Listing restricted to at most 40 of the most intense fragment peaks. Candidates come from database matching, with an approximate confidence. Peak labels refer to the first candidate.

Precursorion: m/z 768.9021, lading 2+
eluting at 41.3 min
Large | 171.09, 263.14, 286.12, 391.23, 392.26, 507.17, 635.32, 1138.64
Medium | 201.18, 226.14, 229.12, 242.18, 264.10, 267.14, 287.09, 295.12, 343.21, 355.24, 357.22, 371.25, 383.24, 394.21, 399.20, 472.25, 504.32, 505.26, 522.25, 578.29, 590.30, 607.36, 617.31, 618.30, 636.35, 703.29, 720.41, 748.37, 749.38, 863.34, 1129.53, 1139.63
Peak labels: 263.14 y2 | 391.23 y3 | 504.32 y4 | 617.31 y5 | 1138.64 y10 | 171.09 b2 | 286.12 b3 | 399.20 b4 | 371.25 a4 | 1139.63 y10 M+1
Matches: {"GLDLGADDYLIKPF": 0.50, "GLDLGADDYLLKPF": 0.50}

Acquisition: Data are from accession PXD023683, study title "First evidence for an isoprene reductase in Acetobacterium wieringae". Sample details: organism: enrichment culture (Acetobacterium wieringae and Comamonas sp.); material: cells; medium: H2/bicarbonate minimal medium; treatment: no isoprene; time: 10 days. The peptides come from proteins digested with trypsin. Setup: Orbitrap Fusion Lumos, HCD. The fragment scans are low resolution (about ±0.5 m/z).